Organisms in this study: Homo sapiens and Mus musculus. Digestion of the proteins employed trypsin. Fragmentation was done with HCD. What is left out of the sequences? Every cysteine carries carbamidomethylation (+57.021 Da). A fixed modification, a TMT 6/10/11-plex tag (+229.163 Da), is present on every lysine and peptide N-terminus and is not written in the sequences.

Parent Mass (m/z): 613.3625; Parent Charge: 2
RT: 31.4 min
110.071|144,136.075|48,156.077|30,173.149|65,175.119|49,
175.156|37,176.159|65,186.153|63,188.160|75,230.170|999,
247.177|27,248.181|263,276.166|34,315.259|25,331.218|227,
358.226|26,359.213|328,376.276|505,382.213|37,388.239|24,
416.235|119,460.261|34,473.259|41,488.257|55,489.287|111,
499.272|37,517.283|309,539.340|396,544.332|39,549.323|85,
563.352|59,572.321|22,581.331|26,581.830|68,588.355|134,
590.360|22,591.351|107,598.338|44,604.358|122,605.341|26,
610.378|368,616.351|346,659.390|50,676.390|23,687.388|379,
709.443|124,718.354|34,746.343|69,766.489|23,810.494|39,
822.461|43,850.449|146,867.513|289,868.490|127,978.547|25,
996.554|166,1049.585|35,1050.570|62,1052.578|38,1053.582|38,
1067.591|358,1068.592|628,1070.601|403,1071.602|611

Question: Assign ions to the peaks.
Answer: 376.28: y1 +K | 539.34: y2 +Y | 610.38: y3 +A | 709.44: y4 +V | 810.49: y5 +T | 867.51: y6 +G | 359.21: b1 +E | 416.24: b2 +G | 517.28: b3 +T | 616.35: b4 +V | 687.39: b5 +A | 850.45: b6 +Y | 499.27: b3-H2O | 598.34: b4-H2O | 331.22: a1 | 388.24: a2 | 489.29: a3 | 588.36: a4 | 659.39: a5 | 822.46: a6 | 604.36: p-H2O++ | 136.08: immonium Y | 230.17: whole tag

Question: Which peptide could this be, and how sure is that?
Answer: EGTVAYK
Match probability: 99%

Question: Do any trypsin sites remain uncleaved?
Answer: None present.

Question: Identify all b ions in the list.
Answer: b1, b2, b3, b4, b5 and b6.

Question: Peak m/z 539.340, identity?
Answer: m/z 539.340 is y2: the last 2 residues (YK), charge 1+.

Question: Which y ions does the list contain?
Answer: y1, y2, y3, y4, y5 and y6.